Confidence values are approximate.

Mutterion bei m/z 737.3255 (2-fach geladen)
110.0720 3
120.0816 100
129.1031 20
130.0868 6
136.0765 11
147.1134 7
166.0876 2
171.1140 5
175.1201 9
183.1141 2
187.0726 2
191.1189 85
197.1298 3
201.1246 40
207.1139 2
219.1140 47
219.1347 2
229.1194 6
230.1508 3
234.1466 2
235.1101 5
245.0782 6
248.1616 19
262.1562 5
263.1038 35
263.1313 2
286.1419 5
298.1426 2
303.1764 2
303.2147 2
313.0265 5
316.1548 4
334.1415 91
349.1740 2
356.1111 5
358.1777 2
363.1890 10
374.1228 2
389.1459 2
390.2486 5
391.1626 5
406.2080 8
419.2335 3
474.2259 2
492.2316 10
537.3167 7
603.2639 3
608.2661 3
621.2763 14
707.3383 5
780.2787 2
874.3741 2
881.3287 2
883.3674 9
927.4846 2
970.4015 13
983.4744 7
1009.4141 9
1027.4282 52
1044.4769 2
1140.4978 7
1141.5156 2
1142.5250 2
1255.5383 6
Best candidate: AFDIGSFDEEDTK (0.99)
Calculated mass: 1472.6307 Da
Precursor error: +3.9 ppm
Explained intensity: 83%
Neutral mass: 1472.636 Da
Residues the ladder does not order: A1-F2, F7-D8
Interpreted peaks:
imm. F: 120.0816
y(1)-H2O: 129.1031
y(1)-NH3: 130.0868
y(1): 147.1134
internal IG: 171.1140
a(2): 191.1189
internal DI-CO: 201.1246
internal SF-CO: 207.1139
b(2): 219.1140
internal DI: 229.1194
y(2)-H2O: 230.1508
internal SF: 235.1101
internal DE: 245.0782
y(2): 248.1616
internal FD: 263.1038
internal DIG: 286.1419
b(3): 334.1415
internal DEE-H2O: 356.1111
y(3): 363.1890
internal DEE: 374.1228
y(4)-H2O: 474.2259
y(4): 492.2316
y(5)-H2O: 603.2639
y(5): 621.2763
y(7): 883.3674
y(8): 970.4015
y(9)-H2O: 1009.4141
y(9): 1027.4282
y(11): 1255.5383

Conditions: organism=Homo sapiens. The fragments were produced by HCD.